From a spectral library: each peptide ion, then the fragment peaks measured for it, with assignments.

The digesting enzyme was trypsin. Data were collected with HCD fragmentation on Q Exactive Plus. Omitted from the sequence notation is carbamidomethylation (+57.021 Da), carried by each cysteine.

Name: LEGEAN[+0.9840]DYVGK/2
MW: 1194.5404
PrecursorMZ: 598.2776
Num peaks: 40
84.045 287 immonium E-H2O
84.081 285 immonium K-NH3
86.097 999 immonium L/I
87.056 41
92.859 162
101.071 126
102.055 221 immonium E
120.081 63
129.066 47
129.102 277 y1-H2O
130.087 98 y1-NH3
131.082 50
136.076 483 immonium Y
141.066 133
147.113 240 y1
159.076 148 internal EG-CO
169.061 49 internal EG-H2O
175.119 209
181.097 167
187.071 51 internal EG
197.128 42
204.134 240 y2
212.103 67
215.139 612 a2
233.093 43
240.096 58
243.133 216 b2
258.144 113
265.116 41
300.154 41 b3
303.203 53 y3
375.167 50
462.216 62
466.268 45 y4
564.226 39
581.291 45 y5
614.323 174
696.315 39 y6
767.355 110 y7
953.436 45
Probability: 98%